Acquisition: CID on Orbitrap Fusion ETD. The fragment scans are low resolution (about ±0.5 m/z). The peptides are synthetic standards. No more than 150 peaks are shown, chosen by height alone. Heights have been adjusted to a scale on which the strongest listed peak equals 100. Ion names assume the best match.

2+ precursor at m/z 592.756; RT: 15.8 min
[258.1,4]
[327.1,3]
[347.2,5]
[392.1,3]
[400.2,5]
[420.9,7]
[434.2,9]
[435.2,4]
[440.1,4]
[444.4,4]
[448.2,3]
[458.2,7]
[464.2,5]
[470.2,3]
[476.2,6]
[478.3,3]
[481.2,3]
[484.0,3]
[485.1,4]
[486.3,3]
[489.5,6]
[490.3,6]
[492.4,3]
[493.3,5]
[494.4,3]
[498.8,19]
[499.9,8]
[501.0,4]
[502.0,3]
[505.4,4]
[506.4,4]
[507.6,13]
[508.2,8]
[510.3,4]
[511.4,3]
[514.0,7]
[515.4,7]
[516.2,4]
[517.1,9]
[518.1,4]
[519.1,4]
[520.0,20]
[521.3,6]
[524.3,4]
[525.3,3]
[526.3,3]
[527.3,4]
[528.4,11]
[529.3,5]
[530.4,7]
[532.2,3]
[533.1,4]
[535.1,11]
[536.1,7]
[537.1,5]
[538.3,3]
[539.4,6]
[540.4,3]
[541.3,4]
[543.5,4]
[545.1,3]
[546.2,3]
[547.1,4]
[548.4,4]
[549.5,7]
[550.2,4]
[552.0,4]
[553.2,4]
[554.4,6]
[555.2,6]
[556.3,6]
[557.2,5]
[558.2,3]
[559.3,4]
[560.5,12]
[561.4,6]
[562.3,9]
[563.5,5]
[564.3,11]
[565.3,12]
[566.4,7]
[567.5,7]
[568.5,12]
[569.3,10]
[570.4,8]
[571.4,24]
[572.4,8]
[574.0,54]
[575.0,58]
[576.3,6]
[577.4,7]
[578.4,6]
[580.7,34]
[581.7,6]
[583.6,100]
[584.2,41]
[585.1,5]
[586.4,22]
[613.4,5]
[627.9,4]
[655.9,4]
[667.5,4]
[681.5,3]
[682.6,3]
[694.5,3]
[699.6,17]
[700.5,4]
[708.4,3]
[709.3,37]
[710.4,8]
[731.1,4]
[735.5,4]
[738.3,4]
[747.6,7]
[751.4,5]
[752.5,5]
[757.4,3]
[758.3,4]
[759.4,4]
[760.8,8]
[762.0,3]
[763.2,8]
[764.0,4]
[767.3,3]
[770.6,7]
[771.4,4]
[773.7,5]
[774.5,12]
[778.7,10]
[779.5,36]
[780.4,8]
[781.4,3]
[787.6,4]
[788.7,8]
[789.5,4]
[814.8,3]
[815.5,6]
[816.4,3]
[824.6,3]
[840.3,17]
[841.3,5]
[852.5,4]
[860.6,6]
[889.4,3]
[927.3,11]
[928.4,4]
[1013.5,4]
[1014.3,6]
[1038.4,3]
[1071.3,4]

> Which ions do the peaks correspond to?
{"347.2": "y3", "434.2": "y4", "709.3": "y6", "840.3": "y7", "927.3": "y8", "1014.3": "y9", "507.6": "y9++", "1071.3": "y10", "258.1": "b3", "476.2": "b5", "498.8": "y9-H2O++", "327.1": "b4-H2O", "583.6": "p-H2O++", "710.4": "y6 isotope", "841.3": "y7 isotope", "928.4": "y8 isotope"}

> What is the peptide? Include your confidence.
LGSSMDC[Carbamidomethyl]STAR (0.99)